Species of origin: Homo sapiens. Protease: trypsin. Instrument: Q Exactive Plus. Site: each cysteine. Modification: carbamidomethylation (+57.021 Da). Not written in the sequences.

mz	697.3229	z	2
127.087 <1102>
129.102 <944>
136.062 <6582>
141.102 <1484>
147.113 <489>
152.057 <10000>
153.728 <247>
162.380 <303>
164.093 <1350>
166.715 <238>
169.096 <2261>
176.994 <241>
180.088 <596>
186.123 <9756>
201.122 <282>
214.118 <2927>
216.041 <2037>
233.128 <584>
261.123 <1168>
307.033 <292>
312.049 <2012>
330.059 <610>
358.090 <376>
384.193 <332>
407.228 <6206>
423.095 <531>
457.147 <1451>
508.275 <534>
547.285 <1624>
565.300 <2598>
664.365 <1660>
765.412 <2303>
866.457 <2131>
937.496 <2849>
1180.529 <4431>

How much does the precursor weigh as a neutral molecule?
The value is 1392.631 Da, the product of (m/z − 1.00728) and 2.

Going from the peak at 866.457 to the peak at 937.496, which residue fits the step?
A gap of 71.039 fits alanine (A), residue mass 71.037.

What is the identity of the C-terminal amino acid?
K (lysine).

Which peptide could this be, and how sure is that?
NVY[Phospho]ATTVGTPYK
Certainty: 99%
Alternatives: nothing close

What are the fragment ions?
{"129.102": "y1-H2O", "147.113": "y1", "186.123": "a2", "201.122": "int(TV)", "214.118": "b2", "216.041": "Y(ph) immonium", "233.128": "int(PY-CO)", "261.123": "int(PY)", "407.228": "y3", "457.147": "b3", "508.275": "y4", "547.285": "y5-H2O", "565.300": "y5", "664.365": "y6", "765.412": "y7", "866.457": "y8", "937.496": "y9", "1180.529": "y10"}